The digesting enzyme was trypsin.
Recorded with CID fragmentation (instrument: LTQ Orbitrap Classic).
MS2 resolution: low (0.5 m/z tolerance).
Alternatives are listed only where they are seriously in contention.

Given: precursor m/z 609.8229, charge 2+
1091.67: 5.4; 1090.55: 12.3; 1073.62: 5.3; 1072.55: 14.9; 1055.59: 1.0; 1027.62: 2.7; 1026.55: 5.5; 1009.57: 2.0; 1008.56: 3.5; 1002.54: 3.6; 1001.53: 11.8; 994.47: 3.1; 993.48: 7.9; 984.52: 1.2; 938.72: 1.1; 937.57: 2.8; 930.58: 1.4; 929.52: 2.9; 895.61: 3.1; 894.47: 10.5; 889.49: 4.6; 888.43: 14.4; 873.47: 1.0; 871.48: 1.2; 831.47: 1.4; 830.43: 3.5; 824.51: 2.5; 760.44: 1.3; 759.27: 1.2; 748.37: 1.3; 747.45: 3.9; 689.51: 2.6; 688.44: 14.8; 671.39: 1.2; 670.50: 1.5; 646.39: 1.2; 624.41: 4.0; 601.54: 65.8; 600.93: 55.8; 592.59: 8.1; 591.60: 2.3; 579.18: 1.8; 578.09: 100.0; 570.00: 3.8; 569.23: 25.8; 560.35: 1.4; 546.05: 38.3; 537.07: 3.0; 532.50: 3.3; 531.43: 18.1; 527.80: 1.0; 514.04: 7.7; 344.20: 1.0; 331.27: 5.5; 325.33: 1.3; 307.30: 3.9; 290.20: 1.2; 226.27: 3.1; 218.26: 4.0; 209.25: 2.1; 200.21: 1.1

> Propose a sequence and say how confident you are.
KPVM[Oxidation]TDAEIAK, secure

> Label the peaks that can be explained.
218.26 y2, 331.27 y3, 531.43 y5, 747.45 y7, 894.47 y8, 993.48 y9, 1090.55 y10, 546.05 y10(2+), 226.27 b2, 688.44 b6, 888.43 b8, 1001.53 b9, 1072.55 b10, 209.25 b2-NH3, 307.30 b3-H2O, 600.93 parent-H2O(2+), 532.50 y5+i, 689.51 b6+i, 748.37 y7+i, 889.49 b8+i, 895.61 y8+i, 994.47 y9+i, 1002.54 b9+i, 1091.67 y10+i

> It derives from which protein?
DUF4890 domain-containing protein (K0H07_01870, A0AAW4Z2D2), residues 103 to 113 (not unique: other genes encoding it, 6).

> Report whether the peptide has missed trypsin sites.
None.

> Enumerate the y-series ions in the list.
y2, y3, y5, y7, y8, y9 and y10.